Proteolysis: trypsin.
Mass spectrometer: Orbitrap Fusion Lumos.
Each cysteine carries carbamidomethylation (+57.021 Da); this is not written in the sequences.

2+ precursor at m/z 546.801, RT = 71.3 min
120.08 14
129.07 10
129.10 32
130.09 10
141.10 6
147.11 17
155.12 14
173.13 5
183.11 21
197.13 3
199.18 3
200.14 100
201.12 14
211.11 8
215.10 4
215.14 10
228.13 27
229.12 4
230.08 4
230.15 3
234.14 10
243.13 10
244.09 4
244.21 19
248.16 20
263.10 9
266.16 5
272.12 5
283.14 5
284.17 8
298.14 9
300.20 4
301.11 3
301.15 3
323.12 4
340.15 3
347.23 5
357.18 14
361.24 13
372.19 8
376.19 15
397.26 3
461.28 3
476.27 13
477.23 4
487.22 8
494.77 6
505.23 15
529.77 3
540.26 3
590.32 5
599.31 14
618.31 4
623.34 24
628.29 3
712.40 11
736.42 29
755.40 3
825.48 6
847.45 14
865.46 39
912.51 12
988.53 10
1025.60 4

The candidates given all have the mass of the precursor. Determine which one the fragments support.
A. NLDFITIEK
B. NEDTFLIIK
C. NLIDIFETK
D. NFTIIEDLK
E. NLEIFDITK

E, i.e. NLEIFDITK. Count the b and y ions that match: 3 for A, 2 for B, 4 for C, 1 for D and 9 for E.

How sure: secure, 99%
Identified fragments: 147.11 is y1+, 248.16 is y2+, 361.24 is y3+, 476.27 is y4+, 623.34 is y5+, 736.42 is y6+, 865.46 is y7+, 228.13 is b2+, 357.18 is b3+, 129.10 is y1-H2O+, 130.09 is y1-NH3+, 230.15 is y2-H2O+, 847.45 is y7-H2O+, 211.11 is b2-NH3+, 340.15 is b3-NH3+, 599.31 is b5-H2O+, 200.14 is a2+, 197.13 is internal IT-H2O, 201.12 is internal DI-CO, 215.14 is internal IT, 229.12 is internal DI, 243.13 is internal LE, 263.10 is internal FD, 376.19 is internal IFD, 477.23 is internal FDIT, 505.23 is internal EIFD, 120.08 is imm F
Apparently also in the isolation window: AGDGVVDLSLISDLHK/3 at m/z 546.96, with 129.07 is b2+, 244.09 is b3+, 284.17 is y2+, 301.11 is b4+, 397.26 is y3+, 712.40 is y6+, 825.48 is y7+, 912.51 is y8+, 1025.60 is y9+